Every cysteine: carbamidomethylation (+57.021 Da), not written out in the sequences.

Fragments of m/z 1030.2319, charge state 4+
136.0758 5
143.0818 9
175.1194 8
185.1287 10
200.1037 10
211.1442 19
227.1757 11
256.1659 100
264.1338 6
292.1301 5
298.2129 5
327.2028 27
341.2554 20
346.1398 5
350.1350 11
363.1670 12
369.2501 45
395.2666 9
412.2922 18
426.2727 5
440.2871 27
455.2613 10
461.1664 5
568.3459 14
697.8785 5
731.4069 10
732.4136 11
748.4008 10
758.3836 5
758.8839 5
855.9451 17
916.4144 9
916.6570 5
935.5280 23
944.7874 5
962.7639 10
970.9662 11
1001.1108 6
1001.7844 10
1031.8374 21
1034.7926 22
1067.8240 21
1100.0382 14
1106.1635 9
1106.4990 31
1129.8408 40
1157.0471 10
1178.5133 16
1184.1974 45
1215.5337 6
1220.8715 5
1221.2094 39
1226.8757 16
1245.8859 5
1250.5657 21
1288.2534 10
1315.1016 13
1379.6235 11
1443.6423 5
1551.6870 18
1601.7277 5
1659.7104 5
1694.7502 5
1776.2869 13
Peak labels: 136.0758 Imm-Y | 143.0818 b2+ | 175.1194 y1+ | 185.1287 internal AL | 200.1037 internal AQ | 227.1757 internal LL | 256.1659 b3+ | 264.1338 internal QY-CO | 292.1301 internal QY | 298.2129 internal ALL | 341.2554 a4+ | 350.1350 internal YAD | 363.1670 internal AQY | 369.2501 b4+ | 412.2922 a5+ | 426.2727 internal LLAQ | 440.2871 b5+ | 568.3459 b6+ | 697.8785 y12++ | 731.4069 b7+ | 748.4008 y13++ | 855.9451 y16++ | 935.5280 y8+ | 962.7639 y26+++ | 970.9662 y18++ | 1001.1108 y27+++ | 1034.7926 y28+++ | 1067.8240 y29+++ | 1106.1635 y30+++ | 1106.4990 y30+++ isotope | 1129.8408 y31+++ | 1157.0471 y21++ | 1184.1974 y32+++ | 1226.8757 y33+++ | 1250.5657 y34+++ | 1288.2534 y35+++ | 1443.6423 y26++ | 1551.6870 y28++
What it could be:
  AALLAQYADVTDEEDEADEKDDSGATTMNIGSDKLLFR	probable
Elemental formula: C173H273N45O69S
Mass error: +0.7 ppm
Intensity explained: 70%
Bonds covered: 18 of 37
From protein: Coiled-coil domain-containing protein 43 (CCDC43, Q96MW1)
Organism: Homo sapiens

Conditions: The sample is from Homo sapiens. Sample details: strain: K562; material: cytoplasmic fraction; extract: total protein; method: nanoLC-MS/MS Q Exactive Plus, data-dependent. Proteins were subjected to digestion with trypsin. Precursors were fragmented using HCD.